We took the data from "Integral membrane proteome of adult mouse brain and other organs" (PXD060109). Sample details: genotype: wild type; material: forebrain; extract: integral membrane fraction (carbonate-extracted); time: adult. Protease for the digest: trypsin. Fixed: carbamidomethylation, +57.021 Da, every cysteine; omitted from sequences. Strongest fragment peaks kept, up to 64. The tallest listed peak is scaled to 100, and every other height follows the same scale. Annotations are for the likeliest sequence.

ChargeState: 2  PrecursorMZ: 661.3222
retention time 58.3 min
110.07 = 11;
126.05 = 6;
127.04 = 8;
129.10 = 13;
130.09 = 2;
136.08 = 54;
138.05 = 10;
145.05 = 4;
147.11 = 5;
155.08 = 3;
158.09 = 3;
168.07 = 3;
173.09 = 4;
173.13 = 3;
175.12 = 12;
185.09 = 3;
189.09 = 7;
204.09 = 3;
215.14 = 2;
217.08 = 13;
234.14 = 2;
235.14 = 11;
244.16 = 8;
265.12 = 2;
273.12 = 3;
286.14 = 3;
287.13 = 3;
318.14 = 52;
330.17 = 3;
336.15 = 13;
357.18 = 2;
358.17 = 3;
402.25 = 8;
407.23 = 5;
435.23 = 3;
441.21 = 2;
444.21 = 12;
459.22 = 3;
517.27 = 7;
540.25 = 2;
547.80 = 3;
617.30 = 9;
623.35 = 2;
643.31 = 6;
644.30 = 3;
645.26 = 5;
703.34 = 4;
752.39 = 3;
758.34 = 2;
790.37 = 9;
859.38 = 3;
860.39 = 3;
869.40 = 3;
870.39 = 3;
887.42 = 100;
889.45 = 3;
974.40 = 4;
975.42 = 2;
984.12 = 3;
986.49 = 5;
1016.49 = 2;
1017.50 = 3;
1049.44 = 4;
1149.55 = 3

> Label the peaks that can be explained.
175.12 (y1 +R) | 402.25 (y3 +VQ) | 517.27 (y4 +D) | 703.34 (y6 +AD) | 790.37 (y7 +S) | 887.42 (y8 +P) | 444.21 (y8²⁺) | 986.49 (y9 +V) | 1149.55 (y10 +Y) | 173.09 (b2 +AT) | 336.15 (b3 +Y) | 435.23 (b4 +V) | 158.09 (y1-NH3) | 869.40 (y8-H2O) | 870.39 (y8-NH3) | 155.08 (b2-H2O) | 318.14 (b3-H2O) | 407.23 (a4) | 185.09 (internal-PS) | 265.12 (internal-TY) | 136.08 (immonium Y)

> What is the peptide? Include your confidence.
ATYVPSADDVQR
Conf.: secure, 99%

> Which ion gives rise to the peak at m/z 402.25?
At m/z 402.25: y3, corresponding to the last 3 residues (VQR), charge 1+.

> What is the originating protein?
Adhesion G protein-coupled receptor B2 (Adgrb2, Q8CGM1), residues 644 to 655.

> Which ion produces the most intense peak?
Ion y8 is the peak at m/z 887.42: the last 8 residues (PSADDVQR), charge 1+.

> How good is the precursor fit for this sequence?
The error is -0.9 ppm relative to the theoretical m/z of 661.3228.